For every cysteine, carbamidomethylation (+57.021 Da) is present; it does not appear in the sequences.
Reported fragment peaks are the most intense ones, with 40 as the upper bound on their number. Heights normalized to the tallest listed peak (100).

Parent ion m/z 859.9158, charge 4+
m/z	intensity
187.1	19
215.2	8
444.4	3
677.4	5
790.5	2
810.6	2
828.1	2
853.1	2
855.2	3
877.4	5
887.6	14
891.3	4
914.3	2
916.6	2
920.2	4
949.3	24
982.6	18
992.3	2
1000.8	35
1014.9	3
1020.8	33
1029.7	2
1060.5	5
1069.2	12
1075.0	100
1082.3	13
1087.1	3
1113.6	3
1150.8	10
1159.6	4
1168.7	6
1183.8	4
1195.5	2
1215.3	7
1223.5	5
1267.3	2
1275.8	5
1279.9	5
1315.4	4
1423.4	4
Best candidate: TLYDVSEAEEHYPAQYRAQNPSPISTVSQR
Reliability: confident
Elemental formula: C149H226N42O52 | Precursor error: +0.3 ppm | Cleavages seen: 13 of 29 | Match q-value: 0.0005 | Protein match: Metabotropic glutamate receptor 5 isoform X1 (GRM5, A0A6J0V119) | Precursor neutral mass: 3435.634 Da
Identified fragments:
a2+	187.1
b2+	215.2
y8++	444.4
y6+	677.4
y7+	790.5
y21+++	810.6
y8+	887.6
b16++ or y25+++	949.3
y26+++	982.6
y18++	1000.8
y27+++	1020.8
y28-H2O+++	1069.2
y28+++	1075.0
y19++	1082.3
y20++	1150.8
y11-NH3+	1168.7
b20++	1183.8
y21++	1215.3
b22++	1275.8
y22++	1279.9
y25++	1423.4

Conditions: Species sampled: Pogona vitticeps. Protease: trypsin. The experiment used Orbitrap Fusion Lumos as its mass spectrometer. The fragment scans are low resolution (about ±0.5 m/z).